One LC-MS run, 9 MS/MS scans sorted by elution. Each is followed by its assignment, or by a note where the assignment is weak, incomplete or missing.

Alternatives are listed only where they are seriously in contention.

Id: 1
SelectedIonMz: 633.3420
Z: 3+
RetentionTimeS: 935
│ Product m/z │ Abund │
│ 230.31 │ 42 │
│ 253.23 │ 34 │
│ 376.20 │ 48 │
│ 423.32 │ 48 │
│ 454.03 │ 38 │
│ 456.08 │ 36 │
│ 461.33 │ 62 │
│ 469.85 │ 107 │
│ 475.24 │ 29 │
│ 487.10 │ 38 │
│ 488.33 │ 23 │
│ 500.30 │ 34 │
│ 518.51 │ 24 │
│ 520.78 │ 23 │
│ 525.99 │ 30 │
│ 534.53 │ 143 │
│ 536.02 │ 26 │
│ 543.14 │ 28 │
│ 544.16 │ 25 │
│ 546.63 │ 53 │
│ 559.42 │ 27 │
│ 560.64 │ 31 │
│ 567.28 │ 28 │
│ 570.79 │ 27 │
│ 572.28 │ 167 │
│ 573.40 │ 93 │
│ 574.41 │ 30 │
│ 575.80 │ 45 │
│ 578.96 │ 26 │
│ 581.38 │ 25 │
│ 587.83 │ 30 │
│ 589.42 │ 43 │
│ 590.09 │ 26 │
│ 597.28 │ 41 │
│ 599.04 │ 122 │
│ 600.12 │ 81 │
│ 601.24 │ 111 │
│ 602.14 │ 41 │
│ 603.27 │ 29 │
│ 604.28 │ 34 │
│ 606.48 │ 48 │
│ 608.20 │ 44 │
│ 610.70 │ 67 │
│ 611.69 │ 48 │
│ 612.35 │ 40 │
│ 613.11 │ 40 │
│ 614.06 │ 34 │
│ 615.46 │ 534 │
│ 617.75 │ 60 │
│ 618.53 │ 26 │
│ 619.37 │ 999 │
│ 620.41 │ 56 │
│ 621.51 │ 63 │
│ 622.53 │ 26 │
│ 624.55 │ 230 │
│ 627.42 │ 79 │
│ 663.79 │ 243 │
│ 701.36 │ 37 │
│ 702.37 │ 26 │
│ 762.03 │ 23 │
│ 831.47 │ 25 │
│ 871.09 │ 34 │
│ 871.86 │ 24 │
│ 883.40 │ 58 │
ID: [TMT6plex]-AGEK[Acetyl]GSHEEEPVK[TMT6plex] as its M+1 isotope
Conf.: 98%
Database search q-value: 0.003
Neutral mass: 1897.004 Da (M+1 peak)
Fragment ions: y1 = 376.20, b7++ = 469.85, b8++ = 534.53, y3 = 572.28, b9++ = 599.04, b10++ = 663.79, y4 = 701.36

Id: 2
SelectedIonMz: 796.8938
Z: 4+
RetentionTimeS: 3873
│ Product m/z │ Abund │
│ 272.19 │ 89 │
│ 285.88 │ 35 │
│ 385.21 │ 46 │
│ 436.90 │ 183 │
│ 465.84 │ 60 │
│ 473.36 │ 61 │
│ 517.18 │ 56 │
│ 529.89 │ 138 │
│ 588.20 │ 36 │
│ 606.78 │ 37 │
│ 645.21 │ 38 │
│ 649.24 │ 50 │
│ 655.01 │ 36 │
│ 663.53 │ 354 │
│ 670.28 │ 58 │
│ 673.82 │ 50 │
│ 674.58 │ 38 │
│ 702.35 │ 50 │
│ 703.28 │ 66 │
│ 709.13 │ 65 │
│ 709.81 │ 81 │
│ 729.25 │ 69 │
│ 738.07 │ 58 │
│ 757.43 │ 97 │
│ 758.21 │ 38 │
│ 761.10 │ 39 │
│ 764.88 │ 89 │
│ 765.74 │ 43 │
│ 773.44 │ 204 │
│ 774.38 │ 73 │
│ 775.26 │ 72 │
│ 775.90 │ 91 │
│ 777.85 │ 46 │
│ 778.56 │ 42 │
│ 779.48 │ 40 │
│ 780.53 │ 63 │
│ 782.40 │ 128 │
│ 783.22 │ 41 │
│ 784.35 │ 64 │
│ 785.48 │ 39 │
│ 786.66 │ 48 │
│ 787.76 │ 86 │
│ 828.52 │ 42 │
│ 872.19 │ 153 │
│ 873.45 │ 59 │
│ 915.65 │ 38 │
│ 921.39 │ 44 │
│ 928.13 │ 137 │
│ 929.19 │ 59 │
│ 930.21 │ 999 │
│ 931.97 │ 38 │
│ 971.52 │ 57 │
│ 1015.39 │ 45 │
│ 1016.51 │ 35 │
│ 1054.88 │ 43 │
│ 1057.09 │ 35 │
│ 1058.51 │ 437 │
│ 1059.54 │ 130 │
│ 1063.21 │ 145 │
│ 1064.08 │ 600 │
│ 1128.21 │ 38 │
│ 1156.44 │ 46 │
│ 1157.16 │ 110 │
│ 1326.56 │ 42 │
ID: [TMT6plex]-GTEAGQVGEPGIPTGEAGPSC[Carbamidomethyl]SSASDK[Acetyl]LPR as its M+1 isotope
Conf.: 99%
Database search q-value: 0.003
Neutral mass: 3183.546 Da (M+1 peak)
Fragment ions: y2 = 272.19, y3 = 385.21, b7++ = 436.90, b9++ or y15-NH3+++ = 529.89, b12++ = 663.53, y12++ = 673.82, y13++ = 702.35, y6 = 757.43, b6 = 773.44, b6 13C = 774.38, b15-H2O++ or b15-NH3++ = 782.40, y7 = 828.52, y18++ = 930.21, b9 = 1058.51, b9 13C = 1059.54, y22++ = 1128.21

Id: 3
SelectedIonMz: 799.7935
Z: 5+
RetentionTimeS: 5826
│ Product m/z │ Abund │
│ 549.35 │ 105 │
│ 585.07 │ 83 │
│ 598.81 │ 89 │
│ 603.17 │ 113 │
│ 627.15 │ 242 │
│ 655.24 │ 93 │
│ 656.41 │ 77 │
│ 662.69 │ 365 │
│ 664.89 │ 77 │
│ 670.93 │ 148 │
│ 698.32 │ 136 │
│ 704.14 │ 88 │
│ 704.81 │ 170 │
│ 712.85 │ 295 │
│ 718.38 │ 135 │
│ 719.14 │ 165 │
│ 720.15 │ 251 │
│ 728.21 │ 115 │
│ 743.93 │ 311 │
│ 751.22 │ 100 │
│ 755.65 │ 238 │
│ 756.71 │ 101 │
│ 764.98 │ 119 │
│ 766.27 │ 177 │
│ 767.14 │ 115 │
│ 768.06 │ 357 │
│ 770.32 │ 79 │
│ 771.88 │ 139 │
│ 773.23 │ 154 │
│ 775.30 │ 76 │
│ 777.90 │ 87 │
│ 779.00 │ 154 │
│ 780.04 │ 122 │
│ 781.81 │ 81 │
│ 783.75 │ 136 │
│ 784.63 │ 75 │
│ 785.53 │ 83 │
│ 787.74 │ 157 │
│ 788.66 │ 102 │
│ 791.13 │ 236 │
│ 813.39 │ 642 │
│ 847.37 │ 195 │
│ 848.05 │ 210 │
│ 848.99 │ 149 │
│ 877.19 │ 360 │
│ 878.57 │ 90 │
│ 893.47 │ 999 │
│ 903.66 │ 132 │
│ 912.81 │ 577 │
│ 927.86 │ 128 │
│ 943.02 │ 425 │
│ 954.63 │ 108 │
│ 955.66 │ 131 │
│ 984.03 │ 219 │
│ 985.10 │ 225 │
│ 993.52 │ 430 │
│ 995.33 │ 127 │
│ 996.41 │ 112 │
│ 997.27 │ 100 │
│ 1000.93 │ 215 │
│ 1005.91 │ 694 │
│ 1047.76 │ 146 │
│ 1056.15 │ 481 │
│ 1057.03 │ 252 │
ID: [TMT6plex]-SLVLQRPQTWADC[Carbamidomethyl]VTWAC[Carbamidomethyl]HHWHTQYSNNIR as its M+1 isotope
Conf.: 45%
Other possibilities: [TMT6plex]-SLVLQ[Deamidated]RPQTWADC[Carbamidomethyl]VTWAC[Carbamidomethyl]HHWHTQYSNNIR (30%); [TMT6plex]-SLVLQRPQ[Deamidated]TWADC[Carbamidomethyl]VTWAC[Carbamidomethyl]HHWHTQYSNNIR (20%)
Neutral mass: 3993.931 Da (M+1 peak)
Fragment ions under the best match: y5 = 603.17, b10++ = 720.15, b11++ = 755.65, y6 = 766.27, b5 = 770.32, b12++ = 813.39, y13++ = 877.19, b15++ = 993.52, y15++ = 1005.91, y16++ = 1056.15

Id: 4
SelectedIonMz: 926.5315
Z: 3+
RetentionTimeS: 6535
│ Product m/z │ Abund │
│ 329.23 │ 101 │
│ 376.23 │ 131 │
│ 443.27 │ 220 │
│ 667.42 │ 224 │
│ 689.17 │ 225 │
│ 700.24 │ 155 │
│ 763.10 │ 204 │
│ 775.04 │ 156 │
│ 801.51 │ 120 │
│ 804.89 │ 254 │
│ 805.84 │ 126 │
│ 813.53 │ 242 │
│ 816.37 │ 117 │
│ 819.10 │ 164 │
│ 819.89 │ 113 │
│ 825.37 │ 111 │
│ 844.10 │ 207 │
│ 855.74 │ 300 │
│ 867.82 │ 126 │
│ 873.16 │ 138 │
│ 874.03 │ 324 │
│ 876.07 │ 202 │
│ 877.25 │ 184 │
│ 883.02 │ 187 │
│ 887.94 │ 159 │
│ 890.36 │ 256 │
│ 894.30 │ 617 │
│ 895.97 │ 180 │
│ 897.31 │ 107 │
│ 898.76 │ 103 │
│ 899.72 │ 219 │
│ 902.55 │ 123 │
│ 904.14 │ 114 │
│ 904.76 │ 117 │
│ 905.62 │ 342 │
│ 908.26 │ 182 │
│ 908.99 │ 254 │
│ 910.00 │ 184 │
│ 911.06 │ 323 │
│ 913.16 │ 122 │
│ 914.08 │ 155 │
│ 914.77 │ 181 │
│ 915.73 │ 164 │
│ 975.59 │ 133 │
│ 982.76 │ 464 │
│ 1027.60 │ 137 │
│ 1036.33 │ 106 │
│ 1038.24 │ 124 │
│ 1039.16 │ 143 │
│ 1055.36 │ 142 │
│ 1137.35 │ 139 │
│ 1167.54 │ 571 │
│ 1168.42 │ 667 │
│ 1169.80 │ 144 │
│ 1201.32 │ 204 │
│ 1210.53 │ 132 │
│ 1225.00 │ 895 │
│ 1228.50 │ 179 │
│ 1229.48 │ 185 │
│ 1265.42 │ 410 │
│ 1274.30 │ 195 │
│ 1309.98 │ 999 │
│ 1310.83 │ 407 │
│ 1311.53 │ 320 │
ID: no peptide assigned
Neutral mass: 2776.573 Da

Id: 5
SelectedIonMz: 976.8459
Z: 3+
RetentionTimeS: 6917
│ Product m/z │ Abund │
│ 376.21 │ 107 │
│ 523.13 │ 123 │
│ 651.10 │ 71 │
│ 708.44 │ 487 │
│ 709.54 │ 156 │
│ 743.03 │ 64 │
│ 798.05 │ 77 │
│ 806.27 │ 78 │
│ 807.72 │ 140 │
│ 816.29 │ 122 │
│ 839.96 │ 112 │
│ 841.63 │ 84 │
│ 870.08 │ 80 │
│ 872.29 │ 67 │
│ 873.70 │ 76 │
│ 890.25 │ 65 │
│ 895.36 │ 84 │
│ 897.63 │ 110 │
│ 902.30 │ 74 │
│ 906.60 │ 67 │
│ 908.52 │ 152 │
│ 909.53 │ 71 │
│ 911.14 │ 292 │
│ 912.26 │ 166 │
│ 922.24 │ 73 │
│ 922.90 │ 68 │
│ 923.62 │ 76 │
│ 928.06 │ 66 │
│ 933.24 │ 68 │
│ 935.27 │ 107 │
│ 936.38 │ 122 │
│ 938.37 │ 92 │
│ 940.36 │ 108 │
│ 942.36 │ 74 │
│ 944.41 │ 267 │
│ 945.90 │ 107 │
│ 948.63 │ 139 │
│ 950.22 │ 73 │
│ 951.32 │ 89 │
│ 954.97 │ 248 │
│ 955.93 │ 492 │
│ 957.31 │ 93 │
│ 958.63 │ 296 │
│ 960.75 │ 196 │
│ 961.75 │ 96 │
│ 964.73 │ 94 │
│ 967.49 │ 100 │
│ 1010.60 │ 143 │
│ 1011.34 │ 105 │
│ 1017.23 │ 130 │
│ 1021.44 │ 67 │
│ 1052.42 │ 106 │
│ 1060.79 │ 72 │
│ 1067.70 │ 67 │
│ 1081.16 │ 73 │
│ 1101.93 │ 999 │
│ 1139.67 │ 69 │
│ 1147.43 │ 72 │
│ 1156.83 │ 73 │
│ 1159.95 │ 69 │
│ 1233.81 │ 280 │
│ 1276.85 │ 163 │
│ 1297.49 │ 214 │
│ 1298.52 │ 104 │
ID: [TMT6plex]-GDFDENLNYPEQK[Acetyl]VVTVGQFK[TMT6plex] as its M+1 isotope
Conf.: 99%
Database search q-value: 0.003
Neutral mass: 2927.516 Da (M+1 peak)
Fragment ions: y1 = 376.21, y2 = 523.13, y4 = 708.44, y4 13C = 709.54, y12++ = 816.29, y13++ = 897.63, y6 = 908.52, y6 13C = 909.53, y14++ = 954.97, b15++ = 1010.60, y15++ = 1011.34, b17-H2O++ or b17-NH3++ = 1101.93, y9 or b20++ = 1276.85, b9 = 1297.49, b9 13C = 1298.52

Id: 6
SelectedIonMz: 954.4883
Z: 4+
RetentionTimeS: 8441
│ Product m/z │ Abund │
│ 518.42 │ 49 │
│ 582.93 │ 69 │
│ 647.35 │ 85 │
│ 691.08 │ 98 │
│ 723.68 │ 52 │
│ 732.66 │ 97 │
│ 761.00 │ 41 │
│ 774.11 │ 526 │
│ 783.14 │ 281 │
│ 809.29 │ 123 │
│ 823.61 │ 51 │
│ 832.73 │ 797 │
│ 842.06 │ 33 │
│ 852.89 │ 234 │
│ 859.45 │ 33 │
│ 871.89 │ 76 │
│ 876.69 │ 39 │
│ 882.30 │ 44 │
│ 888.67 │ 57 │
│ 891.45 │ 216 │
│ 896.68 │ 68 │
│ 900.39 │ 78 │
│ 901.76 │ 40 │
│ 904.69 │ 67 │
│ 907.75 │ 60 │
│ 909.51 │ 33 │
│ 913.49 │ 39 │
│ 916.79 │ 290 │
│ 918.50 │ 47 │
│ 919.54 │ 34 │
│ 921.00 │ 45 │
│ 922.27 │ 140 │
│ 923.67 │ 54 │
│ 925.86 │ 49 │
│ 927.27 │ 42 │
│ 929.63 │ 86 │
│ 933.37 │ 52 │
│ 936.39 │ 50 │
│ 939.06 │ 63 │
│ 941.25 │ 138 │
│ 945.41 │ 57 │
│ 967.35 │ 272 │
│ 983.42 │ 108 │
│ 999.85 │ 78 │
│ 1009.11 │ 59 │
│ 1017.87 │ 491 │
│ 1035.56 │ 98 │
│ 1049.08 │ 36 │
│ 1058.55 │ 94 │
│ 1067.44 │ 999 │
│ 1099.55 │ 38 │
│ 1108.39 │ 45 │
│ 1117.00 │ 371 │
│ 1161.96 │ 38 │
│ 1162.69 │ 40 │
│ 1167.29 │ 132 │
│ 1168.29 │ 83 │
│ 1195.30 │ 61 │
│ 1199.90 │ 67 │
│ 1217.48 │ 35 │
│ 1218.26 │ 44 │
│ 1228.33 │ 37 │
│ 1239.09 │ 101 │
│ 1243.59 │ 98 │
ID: unknown
Neutral mass: 3813.924 Da

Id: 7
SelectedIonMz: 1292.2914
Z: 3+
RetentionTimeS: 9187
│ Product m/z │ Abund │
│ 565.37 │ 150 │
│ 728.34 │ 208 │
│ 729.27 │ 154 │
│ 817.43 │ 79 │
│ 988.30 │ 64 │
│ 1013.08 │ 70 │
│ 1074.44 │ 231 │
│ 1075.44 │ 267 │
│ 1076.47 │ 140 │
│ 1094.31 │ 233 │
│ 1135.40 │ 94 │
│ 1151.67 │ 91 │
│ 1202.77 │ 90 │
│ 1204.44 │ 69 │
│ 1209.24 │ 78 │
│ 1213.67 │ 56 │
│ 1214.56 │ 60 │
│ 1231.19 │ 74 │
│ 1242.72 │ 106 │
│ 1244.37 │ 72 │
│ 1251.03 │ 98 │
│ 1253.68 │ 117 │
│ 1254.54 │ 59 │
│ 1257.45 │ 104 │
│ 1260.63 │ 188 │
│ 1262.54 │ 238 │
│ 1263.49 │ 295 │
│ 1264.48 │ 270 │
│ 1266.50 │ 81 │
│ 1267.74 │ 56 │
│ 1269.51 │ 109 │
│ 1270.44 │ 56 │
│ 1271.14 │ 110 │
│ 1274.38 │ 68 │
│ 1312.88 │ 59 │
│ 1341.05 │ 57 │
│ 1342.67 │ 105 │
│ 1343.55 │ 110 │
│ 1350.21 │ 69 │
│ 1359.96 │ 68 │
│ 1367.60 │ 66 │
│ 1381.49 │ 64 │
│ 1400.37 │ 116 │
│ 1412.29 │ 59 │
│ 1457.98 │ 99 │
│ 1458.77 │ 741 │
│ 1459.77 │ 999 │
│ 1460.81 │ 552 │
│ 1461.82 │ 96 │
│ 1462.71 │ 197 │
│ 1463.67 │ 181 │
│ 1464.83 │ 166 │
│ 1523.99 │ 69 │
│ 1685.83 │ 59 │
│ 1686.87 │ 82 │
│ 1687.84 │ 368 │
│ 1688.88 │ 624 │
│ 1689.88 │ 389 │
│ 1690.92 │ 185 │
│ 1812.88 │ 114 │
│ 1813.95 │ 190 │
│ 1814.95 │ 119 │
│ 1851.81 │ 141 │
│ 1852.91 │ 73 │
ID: [TMT6plex]-FGYGYGPYQPVPEQPLYPQPYQPQYQQYTF as its M+2 isotope
Conf.: 90%
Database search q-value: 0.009
Neutral mass: 3873.852 Da (M+2 peak)
Fragment ions: b5 = 817.43, y8 = 1074.44, b9 = 1262.54, b10-NH3 = 1342.67, b10-NH3 13C = 1343.55, b22++ = 1400.37, b11 = 1458.77, y11 = 1462.71, y11 13C = 1463.67, y13 = 1687.84, b14 = 1812.88

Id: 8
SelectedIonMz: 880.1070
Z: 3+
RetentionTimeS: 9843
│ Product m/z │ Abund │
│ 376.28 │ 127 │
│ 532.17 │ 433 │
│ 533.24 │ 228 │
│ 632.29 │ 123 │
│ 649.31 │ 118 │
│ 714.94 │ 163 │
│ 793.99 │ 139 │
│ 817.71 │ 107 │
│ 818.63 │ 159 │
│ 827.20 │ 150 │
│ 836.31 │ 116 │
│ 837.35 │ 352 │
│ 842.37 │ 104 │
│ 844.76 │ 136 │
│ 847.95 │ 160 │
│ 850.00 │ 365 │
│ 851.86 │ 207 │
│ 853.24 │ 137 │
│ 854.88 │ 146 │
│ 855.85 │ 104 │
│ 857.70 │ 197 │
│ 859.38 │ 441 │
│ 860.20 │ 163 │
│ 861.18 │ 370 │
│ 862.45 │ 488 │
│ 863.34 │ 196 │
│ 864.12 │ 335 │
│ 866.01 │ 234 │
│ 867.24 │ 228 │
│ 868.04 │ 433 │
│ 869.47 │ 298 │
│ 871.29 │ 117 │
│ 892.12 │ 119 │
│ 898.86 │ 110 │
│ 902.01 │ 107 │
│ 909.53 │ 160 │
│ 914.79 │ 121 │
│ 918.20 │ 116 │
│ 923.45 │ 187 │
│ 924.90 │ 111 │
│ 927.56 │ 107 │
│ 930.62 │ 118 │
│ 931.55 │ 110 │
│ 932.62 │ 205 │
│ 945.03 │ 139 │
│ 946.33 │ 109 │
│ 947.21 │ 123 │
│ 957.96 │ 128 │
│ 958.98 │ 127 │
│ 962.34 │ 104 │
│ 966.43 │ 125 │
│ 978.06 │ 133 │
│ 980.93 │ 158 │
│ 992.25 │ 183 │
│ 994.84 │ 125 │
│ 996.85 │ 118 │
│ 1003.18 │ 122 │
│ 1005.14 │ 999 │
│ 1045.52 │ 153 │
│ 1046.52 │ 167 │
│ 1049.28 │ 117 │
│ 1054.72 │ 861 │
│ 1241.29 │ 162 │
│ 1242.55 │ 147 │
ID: [TMT6plex]-C[Carbamidomethyl]WFLAWNPAGTLLASC[Carbamidomethyl]GGDRR as its M+1 isotope
Conf.: 60%
Neutral mass: 2637.299 Da (M+1 peak)
Fragment ions: b4 = 836.31, y16++ = 866.01, y18++ = 957.96

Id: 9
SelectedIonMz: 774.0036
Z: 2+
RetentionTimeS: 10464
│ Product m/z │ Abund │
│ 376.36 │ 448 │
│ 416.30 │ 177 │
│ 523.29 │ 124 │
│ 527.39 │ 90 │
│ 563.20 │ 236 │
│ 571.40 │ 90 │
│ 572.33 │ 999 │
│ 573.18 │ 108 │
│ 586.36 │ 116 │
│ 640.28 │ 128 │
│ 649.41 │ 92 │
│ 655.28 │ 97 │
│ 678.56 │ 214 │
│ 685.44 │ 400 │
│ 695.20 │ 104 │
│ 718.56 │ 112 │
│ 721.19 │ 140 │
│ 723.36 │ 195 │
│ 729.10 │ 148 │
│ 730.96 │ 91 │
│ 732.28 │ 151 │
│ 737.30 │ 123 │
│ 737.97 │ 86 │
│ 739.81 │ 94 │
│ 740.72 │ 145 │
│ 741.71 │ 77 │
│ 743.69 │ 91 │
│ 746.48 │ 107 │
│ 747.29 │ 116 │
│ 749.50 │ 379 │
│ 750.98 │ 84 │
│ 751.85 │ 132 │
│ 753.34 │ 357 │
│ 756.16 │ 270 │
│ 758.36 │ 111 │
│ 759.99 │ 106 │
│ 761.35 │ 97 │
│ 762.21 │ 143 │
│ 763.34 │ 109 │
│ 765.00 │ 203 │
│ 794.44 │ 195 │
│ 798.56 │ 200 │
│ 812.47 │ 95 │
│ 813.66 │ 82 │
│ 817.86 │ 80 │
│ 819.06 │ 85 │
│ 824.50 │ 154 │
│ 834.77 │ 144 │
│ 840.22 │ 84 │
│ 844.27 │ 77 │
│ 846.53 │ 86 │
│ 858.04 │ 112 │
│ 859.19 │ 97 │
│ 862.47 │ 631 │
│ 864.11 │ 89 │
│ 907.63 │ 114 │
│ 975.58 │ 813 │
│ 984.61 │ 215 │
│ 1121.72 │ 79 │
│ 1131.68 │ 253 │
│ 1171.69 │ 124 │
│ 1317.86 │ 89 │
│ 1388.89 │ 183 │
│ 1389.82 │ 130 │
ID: [TMT6plex]-PVTLLASLFK[TMT6plex]
Conf.: 90%
Precursor error: +1.7 ppm
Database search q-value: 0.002
Neutral mass: 1545.993 Da
Fragment ions: y1 = 376.36, y2 = 523.29, b3 = 527.39, b4 = 640.28, y4 = 723.36, b5 = 753.34, p-H2O++ = 765.00, y5 = 794.44, b6 = 824.50, y6 = 907.63, y8 = 1121.72, b9 = 1171.69

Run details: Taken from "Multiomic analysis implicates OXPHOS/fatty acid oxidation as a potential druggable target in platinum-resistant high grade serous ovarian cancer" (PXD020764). Species of origin: Homo sapiens. The sample: material: cells; health: high grade serous ovarian cancer; extract: acetyl-lysine peptide enrichment (acetylome); multiplexed conditions: cell line pairs (platinum-sensitive and resistant), carboplatin 8 h, 24 h or vehicle, plus bridge channel. Protease: trypsin. How were the spectra acquired? On Orbitrap Fusion, using CID. The fragment scans are low resolution (about ±0.5 m/z).